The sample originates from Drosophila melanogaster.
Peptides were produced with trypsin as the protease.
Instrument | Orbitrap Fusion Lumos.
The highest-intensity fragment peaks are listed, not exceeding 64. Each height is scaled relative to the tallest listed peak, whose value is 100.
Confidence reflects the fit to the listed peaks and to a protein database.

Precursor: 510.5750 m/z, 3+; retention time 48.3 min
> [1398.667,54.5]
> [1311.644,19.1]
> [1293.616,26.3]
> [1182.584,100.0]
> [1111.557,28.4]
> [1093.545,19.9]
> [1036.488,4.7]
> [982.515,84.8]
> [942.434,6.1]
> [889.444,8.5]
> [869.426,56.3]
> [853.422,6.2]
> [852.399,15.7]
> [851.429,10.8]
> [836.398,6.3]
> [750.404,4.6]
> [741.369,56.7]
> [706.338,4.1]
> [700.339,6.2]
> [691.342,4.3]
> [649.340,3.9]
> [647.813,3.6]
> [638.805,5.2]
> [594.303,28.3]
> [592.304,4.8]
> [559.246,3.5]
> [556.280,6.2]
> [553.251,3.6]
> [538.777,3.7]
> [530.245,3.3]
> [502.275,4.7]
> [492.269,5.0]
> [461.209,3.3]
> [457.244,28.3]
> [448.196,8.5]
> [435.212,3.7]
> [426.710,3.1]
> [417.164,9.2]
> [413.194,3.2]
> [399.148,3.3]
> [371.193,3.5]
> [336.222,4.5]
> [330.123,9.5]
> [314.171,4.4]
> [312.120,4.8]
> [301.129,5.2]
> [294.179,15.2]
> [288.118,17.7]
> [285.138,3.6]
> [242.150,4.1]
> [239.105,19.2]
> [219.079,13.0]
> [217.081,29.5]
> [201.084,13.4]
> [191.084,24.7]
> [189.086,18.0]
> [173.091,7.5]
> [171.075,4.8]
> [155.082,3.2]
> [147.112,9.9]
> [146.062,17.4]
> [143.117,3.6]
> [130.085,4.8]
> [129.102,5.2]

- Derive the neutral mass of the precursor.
  Subtract 1.00728 from the m/z and multiply the result by 3: 1528.703 Da.

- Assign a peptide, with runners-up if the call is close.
  - MSEAELQFHYFK (99%)

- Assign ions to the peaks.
  147.112,y1
294.179,y2
457.244,y3
594.303,y4
741.369,y5
371.193,y5²⁺
869.426,y6
435.212,y6²⁺
982.515,y7
1111.557,y8
556.280,y8²⁺
1182.584,y9
1311.644,y10
1398.667,y11
219.079,b2
129.102,y1-H2O
130.085,y1-NH3
852.399,y6-NH3
426.710,y6-NH3²⁺
1093.545,y8-H2O
1293.616,y10-H2O
647.813,y10-NH3²⁺
191.084,a2
189.086,int SE-CO
217.081,int SE
242.150,int LQ
288.118,int SEA
301.129,int HY
314.171,int AEL
413.194,int QFH
417.164,int SEAE
448.196,int FHY

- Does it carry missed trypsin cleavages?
  Missed cleavages: none.

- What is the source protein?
  Uncharacterized protein, isoform A (Dmel\CG17271, Q9VDI5), residues 164 to 175; number of other genes with the same peptide: 2.

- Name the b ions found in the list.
  b2.